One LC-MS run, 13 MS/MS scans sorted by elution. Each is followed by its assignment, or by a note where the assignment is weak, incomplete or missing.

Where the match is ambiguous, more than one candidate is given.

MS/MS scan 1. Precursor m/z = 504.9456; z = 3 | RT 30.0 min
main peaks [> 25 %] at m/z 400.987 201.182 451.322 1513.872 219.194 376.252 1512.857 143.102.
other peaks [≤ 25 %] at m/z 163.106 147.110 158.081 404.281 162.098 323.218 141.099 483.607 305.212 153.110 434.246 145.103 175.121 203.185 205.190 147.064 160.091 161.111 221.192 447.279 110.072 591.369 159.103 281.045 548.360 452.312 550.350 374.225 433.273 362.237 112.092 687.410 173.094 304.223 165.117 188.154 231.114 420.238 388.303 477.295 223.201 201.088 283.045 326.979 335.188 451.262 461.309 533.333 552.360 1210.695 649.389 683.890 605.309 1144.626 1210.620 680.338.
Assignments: -
Candidate: no confident match

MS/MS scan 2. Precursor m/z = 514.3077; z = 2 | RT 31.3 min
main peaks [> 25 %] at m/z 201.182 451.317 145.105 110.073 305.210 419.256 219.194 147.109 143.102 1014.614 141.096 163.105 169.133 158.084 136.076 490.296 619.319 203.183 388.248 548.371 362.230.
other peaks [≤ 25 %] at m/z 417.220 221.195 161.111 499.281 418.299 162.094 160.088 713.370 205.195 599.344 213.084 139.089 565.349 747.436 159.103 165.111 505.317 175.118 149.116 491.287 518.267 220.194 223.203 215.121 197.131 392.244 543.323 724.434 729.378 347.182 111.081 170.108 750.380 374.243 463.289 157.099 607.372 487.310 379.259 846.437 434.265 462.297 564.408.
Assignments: -
Candidate: no reliable match

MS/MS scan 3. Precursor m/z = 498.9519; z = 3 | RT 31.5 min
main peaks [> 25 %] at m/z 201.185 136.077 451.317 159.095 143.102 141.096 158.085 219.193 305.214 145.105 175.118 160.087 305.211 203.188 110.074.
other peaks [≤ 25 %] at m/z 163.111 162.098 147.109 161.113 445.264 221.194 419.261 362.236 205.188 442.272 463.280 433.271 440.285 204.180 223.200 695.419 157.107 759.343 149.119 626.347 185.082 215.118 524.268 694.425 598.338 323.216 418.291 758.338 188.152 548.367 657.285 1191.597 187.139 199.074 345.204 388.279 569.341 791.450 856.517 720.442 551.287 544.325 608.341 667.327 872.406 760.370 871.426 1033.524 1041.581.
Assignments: -
Candidate: not identified

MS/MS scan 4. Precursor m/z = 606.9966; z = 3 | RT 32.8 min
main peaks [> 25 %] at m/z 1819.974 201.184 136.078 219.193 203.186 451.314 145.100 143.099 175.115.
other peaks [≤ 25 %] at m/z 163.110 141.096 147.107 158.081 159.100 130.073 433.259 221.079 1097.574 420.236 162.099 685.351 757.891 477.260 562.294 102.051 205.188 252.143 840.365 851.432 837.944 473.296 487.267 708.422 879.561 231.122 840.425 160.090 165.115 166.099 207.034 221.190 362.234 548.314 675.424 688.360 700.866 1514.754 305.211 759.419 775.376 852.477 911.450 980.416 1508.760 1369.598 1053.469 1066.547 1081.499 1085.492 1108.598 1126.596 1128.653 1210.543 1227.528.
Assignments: -
Candidate: no peptide assigned

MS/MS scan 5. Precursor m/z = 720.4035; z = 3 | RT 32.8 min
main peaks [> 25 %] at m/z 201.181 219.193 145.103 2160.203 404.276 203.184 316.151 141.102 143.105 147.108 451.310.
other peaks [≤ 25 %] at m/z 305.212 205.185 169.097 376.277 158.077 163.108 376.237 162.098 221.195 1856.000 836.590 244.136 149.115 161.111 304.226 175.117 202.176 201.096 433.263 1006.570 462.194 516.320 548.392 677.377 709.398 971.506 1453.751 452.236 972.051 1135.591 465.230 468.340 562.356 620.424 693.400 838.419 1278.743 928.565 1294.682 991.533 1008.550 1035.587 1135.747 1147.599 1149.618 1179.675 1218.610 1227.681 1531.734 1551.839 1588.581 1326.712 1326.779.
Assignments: -
Candidate: not identified

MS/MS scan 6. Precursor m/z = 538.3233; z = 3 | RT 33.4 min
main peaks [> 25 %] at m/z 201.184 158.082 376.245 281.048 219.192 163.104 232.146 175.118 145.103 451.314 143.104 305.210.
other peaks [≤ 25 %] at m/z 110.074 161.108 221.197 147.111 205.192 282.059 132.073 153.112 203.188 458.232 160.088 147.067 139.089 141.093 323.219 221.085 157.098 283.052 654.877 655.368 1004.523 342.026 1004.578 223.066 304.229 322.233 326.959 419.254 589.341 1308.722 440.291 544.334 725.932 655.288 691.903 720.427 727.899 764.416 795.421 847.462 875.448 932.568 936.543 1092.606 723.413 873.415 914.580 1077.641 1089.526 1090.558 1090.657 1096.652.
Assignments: -
Candidate: unassigned

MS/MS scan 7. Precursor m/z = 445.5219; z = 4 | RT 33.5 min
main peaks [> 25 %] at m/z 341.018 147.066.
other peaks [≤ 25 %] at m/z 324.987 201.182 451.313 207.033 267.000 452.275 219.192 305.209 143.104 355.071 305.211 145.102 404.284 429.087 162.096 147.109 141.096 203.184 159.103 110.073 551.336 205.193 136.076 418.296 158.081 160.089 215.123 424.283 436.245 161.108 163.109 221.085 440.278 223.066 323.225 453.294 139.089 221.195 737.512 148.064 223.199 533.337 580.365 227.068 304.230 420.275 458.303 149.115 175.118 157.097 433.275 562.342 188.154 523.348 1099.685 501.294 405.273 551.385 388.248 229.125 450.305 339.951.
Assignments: -
Candidate: unidentified

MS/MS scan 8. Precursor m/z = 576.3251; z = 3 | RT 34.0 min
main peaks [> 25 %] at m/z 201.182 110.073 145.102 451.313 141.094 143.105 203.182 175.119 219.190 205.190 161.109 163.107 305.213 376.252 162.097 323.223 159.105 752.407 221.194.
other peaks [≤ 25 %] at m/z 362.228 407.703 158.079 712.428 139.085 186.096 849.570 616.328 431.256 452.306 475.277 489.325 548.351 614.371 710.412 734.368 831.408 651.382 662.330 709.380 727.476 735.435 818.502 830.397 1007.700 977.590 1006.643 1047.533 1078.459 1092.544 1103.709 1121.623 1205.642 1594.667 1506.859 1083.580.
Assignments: -
Candidate: unknown

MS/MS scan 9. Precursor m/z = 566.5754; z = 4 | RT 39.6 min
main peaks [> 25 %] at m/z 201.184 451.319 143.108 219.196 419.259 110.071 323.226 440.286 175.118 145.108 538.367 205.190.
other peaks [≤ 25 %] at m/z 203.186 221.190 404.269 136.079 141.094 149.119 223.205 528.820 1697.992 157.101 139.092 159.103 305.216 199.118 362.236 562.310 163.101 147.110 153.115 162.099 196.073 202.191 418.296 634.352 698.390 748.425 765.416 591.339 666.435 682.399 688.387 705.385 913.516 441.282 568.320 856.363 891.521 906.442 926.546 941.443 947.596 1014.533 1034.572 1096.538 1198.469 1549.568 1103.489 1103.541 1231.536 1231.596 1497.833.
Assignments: -
Candidate: unknown

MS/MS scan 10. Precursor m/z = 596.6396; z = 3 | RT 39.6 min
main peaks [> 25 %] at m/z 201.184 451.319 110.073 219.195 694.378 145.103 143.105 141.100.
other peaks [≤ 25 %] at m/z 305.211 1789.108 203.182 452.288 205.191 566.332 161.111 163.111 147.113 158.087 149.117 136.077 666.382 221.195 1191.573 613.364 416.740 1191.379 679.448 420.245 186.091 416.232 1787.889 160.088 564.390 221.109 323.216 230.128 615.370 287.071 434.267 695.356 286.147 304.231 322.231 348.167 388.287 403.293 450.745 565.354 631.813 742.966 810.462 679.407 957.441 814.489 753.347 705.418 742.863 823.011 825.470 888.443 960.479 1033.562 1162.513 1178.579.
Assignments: 451.319 [y1 +K[iTRAQ8plex]], 679.448 [y3 +ID], 452.288 [b1 +[iTRAQ8plex]-F], 566.332 [b3 +GG], 694.378 [b4 +Q], 416.232 [b5(2+) +H], 631.813 [y8-NH3(2+)], 110.073 [H immonium]
Candidate: [iTRAQ8plex]-FGGQHC[Methylthio]EIDK[iTRAQ8plex]
Est. probability: 55%
Close rivals: none close

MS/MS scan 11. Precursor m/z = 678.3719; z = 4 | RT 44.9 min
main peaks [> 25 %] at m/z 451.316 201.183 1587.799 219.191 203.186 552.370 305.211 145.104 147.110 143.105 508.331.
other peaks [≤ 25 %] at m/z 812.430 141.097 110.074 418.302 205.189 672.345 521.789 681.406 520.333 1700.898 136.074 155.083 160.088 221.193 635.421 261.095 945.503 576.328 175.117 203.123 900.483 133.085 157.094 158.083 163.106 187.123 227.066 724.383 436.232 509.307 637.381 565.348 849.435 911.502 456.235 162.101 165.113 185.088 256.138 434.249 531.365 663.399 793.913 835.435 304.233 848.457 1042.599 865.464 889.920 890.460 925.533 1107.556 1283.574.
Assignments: 451.316 [y1 +K[iTRAQ8plex]], 552.370 [y2 +T], 681.406 [y3 +E], 911.502 [y5 +VM], 1587.799 [b8], 1700.898 [b9 +I], 900.483 [b10(2+) +V], 663.399 [y3-H2O], 305.211 [intact tag]
Candidate: [iTRAQ8plex]-SK[iTRAQ8plex]FEENEDIVVMETK[iTRAQ8plex]
Est. probability: 90%
Close rivals: none close
Modifications: an iTRAQ 8-plex tag on the N-terminus, an iTRAQ 8-plex tag on K2 and an iTRAQ 8-plex tag on K15; Precursor mass error: -2.9 ppm; Bonds covered: 6 of 14; Residues the ladder does not order: S1-D8, V11-M12

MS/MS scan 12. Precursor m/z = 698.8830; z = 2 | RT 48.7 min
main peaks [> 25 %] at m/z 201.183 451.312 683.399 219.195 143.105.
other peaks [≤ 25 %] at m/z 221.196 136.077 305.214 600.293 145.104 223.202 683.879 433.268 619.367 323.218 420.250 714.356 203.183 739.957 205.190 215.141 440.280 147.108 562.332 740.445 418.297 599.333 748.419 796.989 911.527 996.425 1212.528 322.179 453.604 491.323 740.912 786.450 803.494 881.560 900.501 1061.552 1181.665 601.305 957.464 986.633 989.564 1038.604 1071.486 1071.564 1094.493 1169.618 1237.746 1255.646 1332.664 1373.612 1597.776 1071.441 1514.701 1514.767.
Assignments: -
Candidate: no confident match

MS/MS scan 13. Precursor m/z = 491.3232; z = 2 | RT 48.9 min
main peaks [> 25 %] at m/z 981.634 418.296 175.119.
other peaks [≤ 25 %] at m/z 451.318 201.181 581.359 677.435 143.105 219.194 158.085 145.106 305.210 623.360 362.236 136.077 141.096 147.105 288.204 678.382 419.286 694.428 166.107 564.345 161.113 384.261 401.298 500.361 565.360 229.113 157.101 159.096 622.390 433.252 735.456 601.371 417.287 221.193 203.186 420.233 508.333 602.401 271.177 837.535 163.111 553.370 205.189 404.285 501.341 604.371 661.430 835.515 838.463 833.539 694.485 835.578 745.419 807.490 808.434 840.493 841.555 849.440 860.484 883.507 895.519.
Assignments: -
Candidate: no peptide assigned

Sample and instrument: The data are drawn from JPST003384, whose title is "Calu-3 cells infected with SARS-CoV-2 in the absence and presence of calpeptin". The sample was obtained from Homo sapiens. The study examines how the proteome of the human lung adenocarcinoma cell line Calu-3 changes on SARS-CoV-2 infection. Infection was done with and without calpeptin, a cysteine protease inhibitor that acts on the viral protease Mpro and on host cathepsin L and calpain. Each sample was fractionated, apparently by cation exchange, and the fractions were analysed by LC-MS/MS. Experimental condition: strain: Calu-3; material: cells. The protease here was trypsin. Data acquired on TripleTOF 5600.